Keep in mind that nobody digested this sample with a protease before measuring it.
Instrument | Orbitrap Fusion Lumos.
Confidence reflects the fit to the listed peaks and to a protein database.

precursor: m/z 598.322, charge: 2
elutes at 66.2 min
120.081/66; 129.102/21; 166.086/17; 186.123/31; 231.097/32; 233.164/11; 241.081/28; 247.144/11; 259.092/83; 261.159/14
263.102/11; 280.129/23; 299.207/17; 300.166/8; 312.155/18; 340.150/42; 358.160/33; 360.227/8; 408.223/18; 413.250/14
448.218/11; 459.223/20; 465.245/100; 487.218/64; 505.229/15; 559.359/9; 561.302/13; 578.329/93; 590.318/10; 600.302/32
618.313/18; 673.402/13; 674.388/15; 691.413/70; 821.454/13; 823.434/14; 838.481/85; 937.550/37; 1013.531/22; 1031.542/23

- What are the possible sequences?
  EEVFLIGKNF (99%)

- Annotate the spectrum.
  {"Imm-F": 120.081, "y1": 166.086, "internal GK": 186.123, "a2": 231.097, "internal FL-CO": 233.164, "b2-H2O": 241.081, "internal VF": 247.144, "b2": 259.092, "internal FL": 261.159, "y2-NH3": 263.102, "y2": 280.129, "internal IGK": 299.207, "internal GKN": 300.166, "b3-H2O": 340.150, "b3": 358.160, "internal VFL": 360.227, "y3": 408.223, "internal IGKN": 413.250, "y4-NH3": 448.218, "y4": 465.245, "b4-H2O": 487.218, "b4": 505.229, "y5-NH3": 561.302, "y5": 578.329, "a5": 590.318, "b5-H2O": 600.302, "b5": 618.313, "y6-NH3": 674.388, "y6": 691.413, "y7-NH3": 821.454, "y7": 838.481, "y8": 937.550, "b9-NH3": 1013.531}

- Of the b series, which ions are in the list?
  b2, b3, b4 and b5.

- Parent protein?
  Nuclear factor of activated T-cells 5 (NFAT5, O94916), residues 461 to 470.

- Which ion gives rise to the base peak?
  m/z 465.245 is identified as y4, representing the last 4 residues (GKNF), charge 1+.